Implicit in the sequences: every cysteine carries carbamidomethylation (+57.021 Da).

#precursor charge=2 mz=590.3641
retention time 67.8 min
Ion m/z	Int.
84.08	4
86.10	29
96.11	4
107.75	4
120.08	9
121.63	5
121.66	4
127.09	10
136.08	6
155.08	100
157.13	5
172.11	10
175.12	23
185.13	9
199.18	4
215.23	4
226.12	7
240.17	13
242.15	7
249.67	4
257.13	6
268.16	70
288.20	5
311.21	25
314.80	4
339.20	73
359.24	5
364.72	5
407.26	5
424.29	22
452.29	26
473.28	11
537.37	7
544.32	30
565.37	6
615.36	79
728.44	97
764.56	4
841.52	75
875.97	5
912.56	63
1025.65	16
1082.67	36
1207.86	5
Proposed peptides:
#1 PGLALLAANALR (almost certain)
Calculated mass: 1178.7135 Da
Intensity explained: 91%
Cleavages seen: 11 of 11
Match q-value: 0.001
From protein: Peptidase metallopeptidase domain-containing protein (ASPBRDRAFT_36076, A0A1L9UZ32)
Position in protein: 115-126
Organism: Aspergillus brasiliensis
Measured neutral mass: 1178.714 Da
Fragment annotation:
* 86.10 = imm L/I
* 127.09 = a2
* 155.08 = b2
* 157.13 = LA-CO internal
* 175.12 = y1
* 185.13 = LA internal
* 240.17 = a3
* 242.15 = GLA internal
* 257.13 = AAN internal
* 268.16 = b3
* 288.20 = y2
* 311.21 = a4
* 339.20 = b4
* 359.24 = y3
* 364.72 = y7++
* 424.29 = a5
* 452.29 = b5
* 473.28 = y4
* 537.37 = a6
* 544.32 = y5
* 565.37 = b6
* 615.36 = y6
* 728.44 = y7
* 841.52 = y8
* 912.56 = y9
* 1025.65 = y10
* 1082.67 = y11

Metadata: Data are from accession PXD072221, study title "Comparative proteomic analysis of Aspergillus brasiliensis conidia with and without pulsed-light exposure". The sample originates from Aspergillus brasiliensis CBS 101740. For digestion, trypsin was used. Instrument of acquisition: Q Exactive HF.